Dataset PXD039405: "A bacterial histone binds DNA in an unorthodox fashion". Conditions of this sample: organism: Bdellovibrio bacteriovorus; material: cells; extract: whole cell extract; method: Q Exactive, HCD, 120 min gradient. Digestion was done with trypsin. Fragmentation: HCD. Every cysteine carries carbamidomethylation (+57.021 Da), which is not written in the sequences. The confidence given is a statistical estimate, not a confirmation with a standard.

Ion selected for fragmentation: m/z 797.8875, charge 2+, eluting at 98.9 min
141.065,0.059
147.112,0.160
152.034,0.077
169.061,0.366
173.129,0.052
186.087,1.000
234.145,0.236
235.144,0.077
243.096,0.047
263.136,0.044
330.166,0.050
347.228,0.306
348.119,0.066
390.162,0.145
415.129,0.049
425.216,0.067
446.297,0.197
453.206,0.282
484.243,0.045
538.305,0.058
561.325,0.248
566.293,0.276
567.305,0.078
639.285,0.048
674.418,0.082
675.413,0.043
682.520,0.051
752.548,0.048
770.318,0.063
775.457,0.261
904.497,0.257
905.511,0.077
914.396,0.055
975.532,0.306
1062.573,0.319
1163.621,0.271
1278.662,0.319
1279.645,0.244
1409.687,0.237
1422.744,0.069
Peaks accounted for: 147.112 = y1 +K; 234.145 = y2 +S; 347.228 = y3 +L; 446.297 = y4 +V; 561.325 = y5 +D; 674.418 = y6 +I; 775.457 = y7 +T; 904.497 = y8 +E; 975.532 = y9 +A; 1062.573 = y10 +S; 1163.621 = y11 +T; 1278.662 = y12 +N(deam); 1409.687 = y13 +M; 186.087 = b2 +GQ; 169.061 = b2-17; 415.129 = b4-17; 330.166 = TID internal
Peptide matches:
1. GQMN(deam)TSAETIDVLSK (secure)
Mods: deamidation on N4; Chemical formula: C65H111N17O27S; Calculated mass: 1593.7556 Da; Precursor mass error: +3.0 ppm; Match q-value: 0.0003; Neutral mass: 1593.760 Da; Stretches of unproven order: G1-Q2